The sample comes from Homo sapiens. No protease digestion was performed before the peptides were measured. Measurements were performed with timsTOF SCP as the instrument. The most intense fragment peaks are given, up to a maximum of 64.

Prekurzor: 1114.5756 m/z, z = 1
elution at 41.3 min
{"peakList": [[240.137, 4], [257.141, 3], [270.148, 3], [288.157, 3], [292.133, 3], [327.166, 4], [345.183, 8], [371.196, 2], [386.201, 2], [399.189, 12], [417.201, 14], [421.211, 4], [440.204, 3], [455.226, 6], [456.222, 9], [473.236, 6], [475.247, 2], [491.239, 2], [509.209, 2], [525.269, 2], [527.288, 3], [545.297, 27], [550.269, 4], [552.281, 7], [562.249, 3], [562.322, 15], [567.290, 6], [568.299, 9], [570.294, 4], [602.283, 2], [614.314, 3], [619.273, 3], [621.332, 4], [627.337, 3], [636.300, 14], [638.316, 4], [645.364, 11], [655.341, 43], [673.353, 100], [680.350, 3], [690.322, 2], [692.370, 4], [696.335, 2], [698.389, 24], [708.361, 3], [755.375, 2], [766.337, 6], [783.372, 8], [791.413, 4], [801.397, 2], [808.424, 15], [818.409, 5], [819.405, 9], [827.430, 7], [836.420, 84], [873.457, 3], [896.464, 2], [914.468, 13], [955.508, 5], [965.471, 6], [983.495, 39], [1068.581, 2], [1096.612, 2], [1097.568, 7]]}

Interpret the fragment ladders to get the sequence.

At charge 1+, a precursor m/z of 1114.5756 gives a neutral mass of 1113.568 Da.

y series read C-terminus first; origin at water plus a proton (19.018):
y? 570.294: +551.276 = a stretch that the mass alone does not identify
y? 698.389: +128.095 = K
y? 827.430: +129.041 = E
y? 914.468: +87.038 = S
How far from the last y ion to MH+? 200.11 = a gap consistent with L/I + S, or T + V

From the N-terminus, the b series, with one proton (1.007) as its origin:
b? 288.157: +287.150 = a gap consistent with M + R
b? 417.201: +129.044 = E
b? 545.297: +128.096 = K
b? 673.353: +128.056 = Q
b? 836.420: +163.067 = Y
b? 983.495: +147.075 = F
Last b ion to whole peptide (MH+, less water): 113.07 = L/I

So far the sequence reads [gap 200.11]SEKQYFL, with masses in place of the unread parts. Mass does not tell L from I, so L stands for either.

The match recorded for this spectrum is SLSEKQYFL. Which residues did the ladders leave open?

SL accounts for the 200.11 gap (calc. 200.116).
Total: 1113.571 Da calculated, 1113.568 Da from the precursor.

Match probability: 0.99
Peak identities: b6 673.353, b7 836.420, b6-H2O 655.341, b8 983.495, b5 545.297, y5 698.389, a7 808.424, b4 417.201, y7 914.468, b4-H2O 399.189, a6 645.364, b7-NH3 819.405, int(SEK) 345.183, precursor-NH3 1097.568, y4-H2O 552.281, y6 827.430, int(SEKQ) 473.236, int(KQYF) 567.290, b8-H2O 965.471, b7-H2O 818.409, y4 570.294, int(SEK-H2O) 327.166, b5-H2O 527.288, b3 288.157, int(QY) 292.133, int(EKQ) 386.201, y7-H2O 896.464